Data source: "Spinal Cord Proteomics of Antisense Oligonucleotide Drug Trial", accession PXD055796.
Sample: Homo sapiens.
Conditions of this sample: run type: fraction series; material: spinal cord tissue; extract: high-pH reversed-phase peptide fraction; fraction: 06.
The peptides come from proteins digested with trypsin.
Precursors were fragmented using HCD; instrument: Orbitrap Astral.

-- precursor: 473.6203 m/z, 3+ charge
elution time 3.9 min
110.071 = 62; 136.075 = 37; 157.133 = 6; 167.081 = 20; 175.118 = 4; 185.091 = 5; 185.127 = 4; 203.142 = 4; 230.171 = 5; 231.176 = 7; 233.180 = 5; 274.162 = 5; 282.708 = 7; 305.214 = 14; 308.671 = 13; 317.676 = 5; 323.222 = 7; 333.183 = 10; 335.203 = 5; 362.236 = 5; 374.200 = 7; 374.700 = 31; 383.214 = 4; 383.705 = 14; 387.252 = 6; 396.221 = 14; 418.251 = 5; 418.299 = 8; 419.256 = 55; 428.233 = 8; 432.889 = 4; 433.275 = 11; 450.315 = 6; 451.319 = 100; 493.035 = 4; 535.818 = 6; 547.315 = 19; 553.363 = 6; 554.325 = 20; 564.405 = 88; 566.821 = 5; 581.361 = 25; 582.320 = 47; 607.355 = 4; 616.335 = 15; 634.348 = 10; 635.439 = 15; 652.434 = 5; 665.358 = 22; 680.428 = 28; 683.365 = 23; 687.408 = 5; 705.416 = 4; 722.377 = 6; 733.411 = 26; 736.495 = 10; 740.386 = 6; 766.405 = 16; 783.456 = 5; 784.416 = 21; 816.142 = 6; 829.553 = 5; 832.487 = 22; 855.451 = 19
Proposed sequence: [+304.2071]-GGYTTALK[+304.2071] 99%
Elemental formula: C52[13C]14H109N11[15N]4O18 | Monoisotopic mass: 1417.8426 Da | Precursor mass error: -2.5 ppm | Explained intensity: 51% | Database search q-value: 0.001 | Source protein: Superkiller complex protein 3 (SKIC3, Q6PGP7) | Residues: 612-619 | Species: Homo sapiens | Observed mass: 1417.839 Da
Ion assignments: 136.075 [immonium Y]; 157.133 [int. AL-CO]; 185.127 [int. AL]; 282.708 [y2^2]; 305.214 [whole tag]; 362.236 [b1]; 419.256 [b2]; 451.319 [y1]; 554.325 [a3]; 564.405 [y2]; 582.320 [b3]; 635.439 [y3]; 665.358 [b4-H2O]; 683.365 [b4]; 736.495 [y4]; 766.405 [b5-H2O]; 784.416 [b5]; 855.451 [b6]